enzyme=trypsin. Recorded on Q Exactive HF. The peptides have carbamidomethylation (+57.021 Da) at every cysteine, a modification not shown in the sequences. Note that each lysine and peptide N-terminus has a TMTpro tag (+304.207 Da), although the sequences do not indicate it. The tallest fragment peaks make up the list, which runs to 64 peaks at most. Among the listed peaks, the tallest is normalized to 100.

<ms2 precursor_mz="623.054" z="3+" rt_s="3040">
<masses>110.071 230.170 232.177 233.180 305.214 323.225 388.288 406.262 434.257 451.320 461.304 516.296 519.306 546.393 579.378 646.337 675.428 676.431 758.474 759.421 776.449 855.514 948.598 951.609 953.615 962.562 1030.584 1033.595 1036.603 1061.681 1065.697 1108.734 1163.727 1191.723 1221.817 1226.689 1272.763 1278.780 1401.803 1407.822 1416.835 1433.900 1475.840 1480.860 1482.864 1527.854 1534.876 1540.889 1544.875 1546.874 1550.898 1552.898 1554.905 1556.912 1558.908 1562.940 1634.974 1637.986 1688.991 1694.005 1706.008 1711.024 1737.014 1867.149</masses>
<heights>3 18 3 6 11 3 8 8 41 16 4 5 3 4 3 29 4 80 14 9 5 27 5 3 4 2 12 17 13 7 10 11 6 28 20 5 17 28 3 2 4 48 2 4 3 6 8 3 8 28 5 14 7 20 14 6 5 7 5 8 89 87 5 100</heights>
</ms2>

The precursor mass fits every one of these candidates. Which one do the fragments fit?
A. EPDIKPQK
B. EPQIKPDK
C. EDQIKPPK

A fits best.

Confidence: high, 99%
Fragment annotation:
305.21 cleaved tag
406.26 a1
434.26 b1
451.32 y1
579.38 y2
646.34 b3
676.43 y3
758.47 internal-PDIK
759.42 b4
1108.73 y4
1163.73 a5
1191.72 b5
1221.82 y5
1416.84 b7
1433.90 y7
1867.15 precursor